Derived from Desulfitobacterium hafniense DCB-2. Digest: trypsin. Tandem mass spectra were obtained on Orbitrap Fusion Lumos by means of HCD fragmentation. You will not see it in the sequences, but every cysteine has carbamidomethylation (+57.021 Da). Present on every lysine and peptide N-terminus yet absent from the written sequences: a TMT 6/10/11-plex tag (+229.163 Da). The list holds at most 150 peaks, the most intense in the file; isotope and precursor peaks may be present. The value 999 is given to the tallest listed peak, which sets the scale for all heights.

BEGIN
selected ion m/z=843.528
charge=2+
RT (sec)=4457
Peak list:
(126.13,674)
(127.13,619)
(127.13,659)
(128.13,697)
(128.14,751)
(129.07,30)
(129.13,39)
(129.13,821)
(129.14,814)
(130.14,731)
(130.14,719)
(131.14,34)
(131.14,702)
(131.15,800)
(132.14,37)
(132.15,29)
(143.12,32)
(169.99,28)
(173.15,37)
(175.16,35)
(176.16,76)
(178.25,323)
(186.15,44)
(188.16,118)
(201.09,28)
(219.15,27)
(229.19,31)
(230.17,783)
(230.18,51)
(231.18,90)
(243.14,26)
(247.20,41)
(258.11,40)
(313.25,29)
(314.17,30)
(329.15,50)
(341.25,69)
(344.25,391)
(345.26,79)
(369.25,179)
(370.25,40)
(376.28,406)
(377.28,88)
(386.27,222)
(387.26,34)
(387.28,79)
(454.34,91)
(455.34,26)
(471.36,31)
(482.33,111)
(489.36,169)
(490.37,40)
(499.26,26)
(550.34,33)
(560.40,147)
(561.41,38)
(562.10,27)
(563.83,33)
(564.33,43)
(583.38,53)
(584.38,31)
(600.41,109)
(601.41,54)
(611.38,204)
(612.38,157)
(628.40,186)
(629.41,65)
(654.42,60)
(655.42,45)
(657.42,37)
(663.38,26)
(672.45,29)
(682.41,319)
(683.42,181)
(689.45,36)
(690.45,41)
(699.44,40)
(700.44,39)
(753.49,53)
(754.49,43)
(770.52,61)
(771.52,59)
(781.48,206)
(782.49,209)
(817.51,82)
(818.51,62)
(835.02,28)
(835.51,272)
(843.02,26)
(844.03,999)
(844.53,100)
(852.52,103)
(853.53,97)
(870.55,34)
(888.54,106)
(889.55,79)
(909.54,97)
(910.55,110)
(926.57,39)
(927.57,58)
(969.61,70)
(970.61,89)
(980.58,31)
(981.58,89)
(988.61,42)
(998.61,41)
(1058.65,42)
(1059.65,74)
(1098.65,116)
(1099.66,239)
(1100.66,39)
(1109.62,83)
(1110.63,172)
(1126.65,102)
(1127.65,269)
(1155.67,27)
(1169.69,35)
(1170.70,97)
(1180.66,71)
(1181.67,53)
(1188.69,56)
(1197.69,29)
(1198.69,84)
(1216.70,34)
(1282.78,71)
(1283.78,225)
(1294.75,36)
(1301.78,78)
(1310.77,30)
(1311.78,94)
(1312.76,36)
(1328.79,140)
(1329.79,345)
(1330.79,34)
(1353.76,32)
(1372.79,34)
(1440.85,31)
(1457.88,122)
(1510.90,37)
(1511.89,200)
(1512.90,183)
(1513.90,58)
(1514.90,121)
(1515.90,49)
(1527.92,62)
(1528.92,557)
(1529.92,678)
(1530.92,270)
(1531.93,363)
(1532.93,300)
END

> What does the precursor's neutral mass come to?
The m/z less the proton mass (1.00728), all multiplied by 2, is 1685.041 Da.

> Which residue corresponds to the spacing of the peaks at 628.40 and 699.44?
With a residue mass of 71.04, alanine (A) matches the gap of 71.04.

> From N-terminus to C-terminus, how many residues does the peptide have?
Residues: 12.

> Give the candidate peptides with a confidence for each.
1) RIEAVAGAEALK	0.99

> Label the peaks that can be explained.
126.13 → reporter ion
127.13 → reporter ion
127.13 → reporter ion
128.13 → reporter ion
128.14 → reporter ion
129.13 → reporter ion
129.13 → reporter ion
129.14 → reporter ion
130.14 → reporter ion
130.14 → reporter ion
131.14 → reporter ion
131.14 → reporter ion
131.15 → reporter ion
132.14 → reporter ion M+1
132.15 → reporter ion M+1
230.17 → cleaved tag
231.18 → cleaved tag M+1
258.11 → int(GAE)
314.17 → int(IEA)
329.15 → int(AGAE)
376.28 → y1
377.28 → y1 M+1
386.27 → b1
387.28 → b1 M+1
471.36 → a2
482.33 → b2-NH3
489.36 → y2
490.37 → y2 M+1
560.40 → y3
561.41 → y3 M+1
563.83 → b9²⁺
564.33 → b9²⁺ M+1
600.41 → a3
601.41 → a3 M+1
611.38 → b3-NH3
612.38 → b3-NH3 M+1
628.40 → b3
629.41 → b3 M+1
682.41 → b4-NH3
683.42 → b4-NH3 M+1
689.45 → y4
699.44 → b4
781.48 → b5-NH3
782.49 → b5-NH3 M+1
817.51 → y6
818.51 → y6 M+1
835.02 → precursor-NH3²⁺
852.52 → b6-NH3
853.53 → b6-NH3 M+1
888.54 → y7
889.55 → y7 M+1
909.54 → b7-NH3
910.55 → b7-NH3 M+1
926.57 → b7
980.58 → b8-NH3
1058.65 → y9
1098.65 → a9
1109.62 → b9-NH3
1126.65 → b9
1169.69 → y10-H2O
1180.66 → b10-NH3
1181.67 → b10-NH3 M+1
1197.69 → b10
1282.78 → y11-H2O
1310.77 → b11

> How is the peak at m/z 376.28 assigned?
m/z 376.28 is labelled y1, which refers to the last residue (K), charge 1+.